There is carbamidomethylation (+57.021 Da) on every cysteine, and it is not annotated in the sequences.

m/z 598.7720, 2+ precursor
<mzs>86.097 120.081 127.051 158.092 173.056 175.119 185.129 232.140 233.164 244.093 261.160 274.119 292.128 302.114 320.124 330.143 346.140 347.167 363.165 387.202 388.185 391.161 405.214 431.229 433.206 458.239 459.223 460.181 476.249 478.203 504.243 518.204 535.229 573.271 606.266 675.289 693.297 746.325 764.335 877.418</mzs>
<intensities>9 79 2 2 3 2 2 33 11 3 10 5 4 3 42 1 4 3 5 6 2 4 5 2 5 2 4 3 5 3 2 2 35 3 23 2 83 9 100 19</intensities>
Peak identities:
- imm. L/I, 86.097
- imm. F, 120.081
- y1-17, 158.092
- b2, 173.056
- y1, 175.119
- internal-LA, 185.129
- y2, 232.140
- internal-FL-28, 233.164
- internal-FL, 261.160
- a3, 292.128
- b3-18, 302.114
- b3, 320.124
- y3-17, 330.143
- y3, 347.167
- a4, 405.214
- b4, 433.206
- a5, 476.249
- y4, 478.203
- b5, 504.243
- y5-17, 518.204
- y5, 535.229
- b6-18, 573.271
- y6, 606.266
- y7-18, 675.289
- y7, 693.297
- y8-18, 746.325
- y8, 764.335
- y9, 877.418
Possible sequences:
* GDFLASAGMDGR (99%)
PTMs: none; Monoisotopic mass: 1195.5292 Da; Error: +0.2 ppm; Matched intensity: 93%; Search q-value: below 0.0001; Taxon: Sordaria macrospora; Observed mass: 1195.529 Da; Residues whose order the peaks leave open: G1-D2

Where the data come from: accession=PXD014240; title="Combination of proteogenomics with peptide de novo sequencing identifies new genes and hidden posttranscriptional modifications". Organism of origin: Sordaria macrospora. Recorded for this sample: strain: R19027 (wild type); genotype: wild type; genome: PRJNA391581; material: mycelium; time: 7 days; medium: BMM liquid medium; method: trypsin digestion, pH 8. For digestion, trypsin was used.